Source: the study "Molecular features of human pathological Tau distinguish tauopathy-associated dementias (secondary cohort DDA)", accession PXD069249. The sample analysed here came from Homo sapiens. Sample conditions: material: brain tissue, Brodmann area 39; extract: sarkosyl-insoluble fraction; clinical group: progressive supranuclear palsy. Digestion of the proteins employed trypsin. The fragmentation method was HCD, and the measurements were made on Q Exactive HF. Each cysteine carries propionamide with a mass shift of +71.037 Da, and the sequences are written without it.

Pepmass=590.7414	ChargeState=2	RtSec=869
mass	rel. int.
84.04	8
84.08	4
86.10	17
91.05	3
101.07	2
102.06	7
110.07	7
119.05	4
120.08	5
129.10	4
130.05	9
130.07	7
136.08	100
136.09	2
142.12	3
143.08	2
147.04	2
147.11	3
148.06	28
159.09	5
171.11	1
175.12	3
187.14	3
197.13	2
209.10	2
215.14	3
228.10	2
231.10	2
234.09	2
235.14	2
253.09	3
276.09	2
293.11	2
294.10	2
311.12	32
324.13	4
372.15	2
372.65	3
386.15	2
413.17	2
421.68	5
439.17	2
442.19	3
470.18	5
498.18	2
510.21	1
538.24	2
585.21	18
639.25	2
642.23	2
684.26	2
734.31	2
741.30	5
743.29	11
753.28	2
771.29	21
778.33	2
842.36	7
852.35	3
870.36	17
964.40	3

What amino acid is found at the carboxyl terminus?
Glutamate, E.

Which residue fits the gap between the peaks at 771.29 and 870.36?
Peak-to-peak difference 99.07; matches valine (V), residue mass 99.07.

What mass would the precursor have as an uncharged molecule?
1179.468 Da, found by subtracting 1.00728 from the m/z and multiplying the difference by 2.

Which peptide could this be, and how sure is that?
SCAHDWVYE - secure

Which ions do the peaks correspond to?
| m/z | ion |
|---|---|
| 84.04 | E-H2O immonium |
| 102.06 | E immonium |
| 110.07 | H immonium |
| 130.05 | y_1-H2O+ |
| 136.08 | Y immonium |
| 148.06 | y_1+ |
| 159.09 | W immonium |
| 209.10 | int AH |
| 234.09 | a_2+ |
| 253.09 | int HD |
| 293.11 | y_2-H2O+ |
| 311.12 | y_2+ |
| 324.13 | int AHD |
| 386.15 | b_6++ |
| 439.17 | int HDW |
| 442.19 | a_4+ |
| 470.18 | b_4+ |
| 498.18 | int CAHD |
| 510.21 | int AHDW |
| 538.24 | int HDWV |
| 585.21 | b_5+ |
| 743.29 | a_6+ |
| 753.28 | b_6-H2O+ |
| 771.29 | b_6+ |
| 842.36 | a_7+ |
| 852.35 | b_7-H2O+ |
| 870.36 | b_7+ |

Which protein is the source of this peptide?
Putative nucleoside diphosphate kinase (NME2P1, O60361), residues 129 to 137; the same sequence is also encoded elsewhere (other genes: 1).